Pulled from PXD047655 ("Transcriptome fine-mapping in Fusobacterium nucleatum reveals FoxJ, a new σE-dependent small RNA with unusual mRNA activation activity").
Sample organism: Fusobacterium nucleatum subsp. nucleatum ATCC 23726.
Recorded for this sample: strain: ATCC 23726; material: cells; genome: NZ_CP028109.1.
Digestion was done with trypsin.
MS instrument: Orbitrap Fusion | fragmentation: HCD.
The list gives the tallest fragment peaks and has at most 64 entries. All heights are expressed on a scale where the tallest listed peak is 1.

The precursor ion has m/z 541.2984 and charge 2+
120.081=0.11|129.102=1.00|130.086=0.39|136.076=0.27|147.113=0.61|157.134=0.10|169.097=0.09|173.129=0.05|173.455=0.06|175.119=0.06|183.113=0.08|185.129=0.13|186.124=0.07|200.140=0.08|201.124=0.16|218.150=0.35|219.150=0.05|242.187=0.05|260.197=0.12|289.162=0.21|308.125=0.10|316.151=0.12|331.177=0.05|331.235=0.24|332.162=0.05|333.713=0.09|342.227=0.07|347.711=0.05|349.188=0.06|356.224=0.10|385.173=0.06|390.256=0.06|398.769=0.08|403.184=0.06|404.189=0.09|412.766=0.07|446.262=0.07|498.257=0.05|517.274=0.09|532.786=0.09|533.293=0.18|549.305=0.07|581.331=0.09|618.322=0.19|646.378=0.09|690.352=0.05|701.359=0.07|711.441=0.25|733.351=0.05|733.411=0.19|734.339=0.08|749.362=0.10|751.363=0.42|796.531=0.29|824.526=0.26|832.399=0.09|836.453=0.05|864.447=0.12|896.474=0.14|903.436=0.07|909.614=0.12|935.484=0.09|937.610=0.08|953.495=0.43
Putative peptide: KGYSLSDLAK
Probability: 0.99
PTMs: none
Bonds covered: 9 of 9
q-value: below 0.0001
Source protein: Hydrolase, alpha/beta domain protein (HMPREF0397_0973, D5RCN8)
Position in protein: 57-66
Matched peaks:
y1	147.113
y2	218.150
y3	331.235
y4	446.262
y5	533.293
y6	646.378
y7	733.411
y8	896.474
y9	953.495
b2	186.124
b3	349.188
b5	549.305
b7	751.363
b8	864.447
b9	935.484
y1-H2O	129.102
y1-NH3	130.086
y2-H2O	200.140
y2-NH3	201.124
b2-NH3	169.097
b3-H2O	331.177
b3-NH3	332.162
b6-H2O	618.322
b7-H2O	733.351
b7-NH3	734.339
a8	836.453
prec-NH3++	532.786
LA-CO internal	157.134
LA internal	185.129
GYS internal	308.125
LSD internal	316.151
SLSD internal	403.184
immonium Y	136.076